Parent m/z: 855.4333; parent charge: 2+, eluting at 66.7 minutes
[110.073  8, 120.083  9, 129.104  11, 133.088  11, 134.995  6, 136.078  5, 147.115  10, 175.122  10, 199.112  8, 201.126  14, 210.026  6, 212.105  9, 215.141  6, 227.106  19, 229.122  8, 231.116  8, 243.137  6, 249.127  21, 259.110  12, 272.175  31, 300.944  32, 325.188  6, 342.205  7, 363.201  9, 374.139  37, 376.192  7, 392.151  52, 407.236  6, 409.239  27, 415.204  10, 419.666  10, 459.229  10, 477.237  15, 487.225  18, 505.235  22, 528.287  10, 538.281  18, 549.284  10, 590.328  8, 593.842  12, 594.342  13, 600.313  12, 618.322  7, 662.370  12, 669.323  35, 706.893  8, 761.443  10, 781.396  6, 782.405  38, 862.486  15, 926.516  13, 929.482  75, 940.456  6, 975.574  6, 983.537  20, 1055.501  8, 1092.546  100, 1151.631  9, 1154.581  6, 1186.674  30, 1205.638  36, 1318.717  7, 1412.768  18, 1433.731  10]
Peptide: EFDLLYFLMEHPR [99%]
Precursor error: +13.9 ppm | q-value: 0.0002 | Residues whose order the peaks leave open: E1-F2
Explained peaks: 110.07: imm H, 120.08: imm F, 136.08: imm Y, 175.12: y1, 201.13: int. DL-CO, 229.12: int. DL, 249.13: a2, 259.11: b2-H2O, 272.18: y2, 342.21: int. DLL, 374.14: b3-H2O, 376.19: int. FDL, 392.15: b3, 409.24: y3, 487.23: b4-H2O, 505.24: b4, 538.28: y4, 590.33: a5, 600.31: b5-H2O, 618.32: b5, 669.32: y5, 781.40: b6, 782.41: y6, 929.48: y7, 1092.55: y8, 1154.58: b9-H2O, 1205.64: y9, 1318.72: y10, 1433.73: y11

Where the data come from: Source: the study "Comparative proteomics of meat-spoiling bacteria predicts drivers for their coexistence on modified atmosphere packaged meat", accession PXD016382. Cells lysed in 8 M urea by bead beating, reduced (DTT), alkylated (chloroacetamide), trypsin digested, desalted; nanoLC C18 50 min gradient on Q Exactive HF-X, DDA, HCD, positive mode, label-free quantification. Sample conditions: material: bacterial cells; medium: meat simulation medium; time: exponential growth phase. The digesting enzyme was trypsin. MS instrument: Q Exactive HF-X | fragmentation: HCD.